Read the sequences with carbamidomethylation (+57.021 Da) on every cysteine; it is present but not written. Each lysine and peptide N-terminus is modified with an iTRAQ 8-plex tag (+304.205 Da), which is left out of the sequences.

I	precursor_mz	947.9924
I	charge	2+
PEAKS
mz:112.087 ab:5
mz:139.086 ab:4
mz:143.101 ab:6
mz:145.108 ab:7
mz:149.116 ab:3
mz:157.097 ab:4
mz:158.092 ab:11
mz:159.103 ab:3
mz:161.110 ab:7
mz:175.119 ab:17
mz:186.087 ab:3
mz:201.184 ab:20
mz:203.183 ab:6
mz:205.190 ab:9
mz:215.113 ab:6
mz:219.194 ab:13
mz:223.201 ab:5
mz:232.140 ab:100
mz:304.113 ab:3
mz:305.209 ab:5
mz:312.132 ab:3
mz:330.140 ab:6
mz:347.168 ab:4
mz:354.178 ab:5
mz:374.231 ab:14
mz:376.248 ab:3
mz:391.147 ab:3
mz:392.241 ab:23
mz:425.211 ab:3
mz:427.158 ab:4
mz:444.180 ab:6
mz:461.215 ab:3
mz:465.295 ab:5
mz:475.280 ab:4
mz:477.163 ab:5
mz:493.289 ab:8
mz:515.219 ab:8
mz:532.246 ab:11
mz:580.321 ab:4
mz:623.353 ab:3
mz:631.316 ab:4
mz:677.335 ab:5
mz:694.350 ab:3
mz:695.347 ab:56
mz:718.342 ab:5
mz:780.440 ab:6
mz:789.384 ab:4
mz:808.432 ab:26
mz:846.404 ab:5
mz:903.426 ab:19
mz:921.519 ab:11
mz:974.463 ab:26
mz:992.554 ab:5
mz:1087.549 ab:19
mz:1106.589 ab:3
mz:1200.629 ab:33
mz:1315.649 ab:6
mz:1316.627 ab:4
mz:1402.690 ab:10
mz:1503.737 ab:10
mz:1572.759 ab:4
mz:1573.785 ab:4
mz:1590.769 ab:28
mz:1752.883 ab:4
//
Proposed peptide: STSDLLAGGASVANDGR, probability 99%
Error: +0.2 ppm; Bonds covered: 16 of 16; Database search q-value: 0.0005; Protein: CRC domain-containing protein (PTTT1_LOCUS2519, A0A8J9TD19); Location: 179-195; Organism: Phaeodactylum tricornutum; Precursor neutral mass: 1893.970 Da; Residues the ladder does not order: none
Peak identities: 232.140: y2, 695.347: b4, 1200.629: y13, 974.463: y11, 808.432: b5, 392.241: b1, 1087.549: y12, 903.426: y10, 175.119: y1, 921.519: b6, 158.092: y1-NH3, 532.246: y5, 1402.690: y15, 1503.737: y16, 493.289: b2, 515.219: y5-NH3, 330.140: y3-NH3, 215.113: y2-NH3, 780.440: a5, 444.180: y4-NH3, 1315.649: y14, 718.342: y7, 677.335: b4-H2O, 992.554: b7, 112.087: imm R-NH3, 846.404: y9, 465.295: a2, 580.321: b3, 475.280: b2-H2O, 347.168: y3, 789.384: y8, 631.316: y6, 186.087: internal-AN, 304.113: internal-TSD, 461.215: y4, 1106.589: b9

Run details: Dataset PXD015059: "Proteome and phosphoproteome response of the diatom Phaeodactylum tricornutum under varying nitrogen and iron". The material is from Phaeodactylum tricornutum. Sample conditions: material: cells. enzyme=trypsin. Note that the instrument was LTQ Orbitrap Velos.